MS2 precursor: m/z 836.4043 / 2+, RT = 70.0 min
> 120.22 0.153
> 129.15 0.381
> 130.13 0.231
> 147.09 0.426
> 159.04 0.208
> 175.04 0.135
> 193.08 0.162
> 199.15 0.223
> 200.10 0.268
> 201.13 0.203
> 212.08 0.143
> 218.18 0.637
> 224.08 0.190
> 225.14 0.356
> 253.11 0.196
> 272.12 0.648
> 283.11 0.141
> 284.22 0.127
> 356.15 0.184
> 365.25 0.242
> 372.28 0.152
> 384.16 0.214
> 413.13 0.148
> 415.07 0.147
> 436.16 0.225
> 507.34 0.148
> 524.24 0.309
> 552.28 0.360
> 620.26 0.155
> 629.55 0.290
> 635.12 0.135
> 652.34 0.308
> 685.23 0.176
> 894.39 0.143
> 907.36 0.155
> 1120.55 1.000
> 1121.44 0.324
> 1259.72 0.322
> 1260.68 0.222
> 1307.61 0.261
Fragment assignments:
mz,ion
147.09,y1 +K
218.18,y2 +A
365.25,y3 +F
436.16,y4 +A
652.34,y6 +SE
894.39,y8 +EL
1120.55,y10 +PE
629.55,y11++ +H
415.07,b3 +WLD
552.28,b4 +H
907.36,b7 +PEE
1307.61,b11
129.15,y1-H2O
200.10,y2-H2O
272.12,a2
524.24,a4
120.22,Imm-F
1121.44,y10 isotope
Top candidate: WLDHPEELSEAFAK (high, 99%)
Calculated mass: 1670.7940 Da | Precursor error: +0.0 ppm | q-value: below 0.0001 | From protein: Catalase-peroxidase 2 (katG2, A0QXX7) | Residues: 406-419

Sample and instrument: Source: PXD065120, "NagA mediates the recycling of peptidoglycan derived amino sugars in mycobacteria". Sample species: Mycolicibacterium smegmatis. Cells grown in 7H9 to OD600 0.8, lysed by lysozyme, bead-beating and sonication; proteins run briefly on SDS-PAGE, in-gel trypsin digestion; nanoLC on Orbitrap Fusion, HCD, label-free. The sample: material: whole cells; medium: Middlebrook 7H9; time: mid-exponential phase (OD600 0.8); genotype: nagA deletion mutant. Proteins were cut into peptides with trypsin. The instrument was Orbitrap Fusion. The fragment scans are low resolution (about ±0.5 m/z).